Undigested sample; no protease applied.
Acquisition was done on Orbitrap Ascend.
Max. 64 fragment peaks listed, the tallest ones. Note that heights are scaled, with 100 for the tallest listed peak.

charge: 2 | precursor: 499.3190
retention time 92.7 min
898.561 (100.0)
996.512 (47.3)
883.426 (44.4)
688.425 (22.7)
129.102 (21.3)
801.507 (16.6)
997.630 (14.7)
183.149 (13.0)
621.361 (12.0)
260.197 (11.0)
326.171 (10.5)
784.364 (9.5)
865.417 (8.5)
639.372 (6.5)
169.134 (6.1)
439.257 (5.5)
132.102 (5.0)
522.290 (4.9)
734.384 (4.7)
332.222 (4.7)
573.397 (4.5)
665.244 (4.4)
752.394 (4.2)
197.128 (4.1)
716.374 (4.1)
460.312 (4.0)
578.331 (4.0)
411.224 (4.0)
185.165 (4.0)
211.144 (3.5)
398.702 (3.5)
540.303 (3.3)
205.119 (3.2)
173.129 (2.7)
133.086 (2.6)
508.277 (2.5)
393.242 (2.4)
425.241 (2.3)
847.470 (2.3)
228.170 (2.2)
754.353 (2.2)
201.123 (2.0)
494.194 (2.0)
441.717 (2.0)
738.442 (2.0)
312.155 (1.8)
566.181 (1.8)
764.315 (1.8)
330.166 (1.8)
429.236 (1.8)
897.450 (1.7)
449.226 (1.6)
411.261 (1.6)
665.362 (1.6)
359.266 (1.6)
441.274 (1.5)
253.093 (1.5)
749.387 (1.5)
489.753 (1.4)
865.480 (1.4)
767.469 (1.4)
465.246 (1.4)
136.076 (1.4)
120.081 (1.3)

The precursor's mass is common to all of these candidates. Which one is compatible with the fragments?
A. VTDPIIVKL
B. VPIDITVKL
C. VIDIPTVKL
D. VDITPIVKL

Final answer: B, VPIDITVKL. The b and y ions that match come to 7 for A, 12 for B, 9 for C and 7 for D.

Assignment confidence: 0.99
Peak assignments:
* 132.10 = y1
* 169.13 = a2
* 173.13 = internal TV-CO
* 183.15 = internal PI-CO
* 197.13 = b2
* 201.12 = internal TV
* 211.14 = internal PI
* 228.17 = internal VK
* 260.20 = y2
* 312.16 = internal DIT-H2O
* 326.17 = internal PID
* 330.17 = internal DIT
* 359.27 = y3
* 425.24 = b4
* 429.24 = internal DITV
* 439.26 = internal PIDI
* 441.27 = y8-NH3 2+
* 460.31 = y4
* 540.30 = internal PIDIT
* 573.40 = y5
* 621.36 = b6-H2O
* 639.37 = b6
* 688.43 = y6
* 738.44 = b7
* 801.51 = y7
* 898.56 = y8
* 997.63 = precursor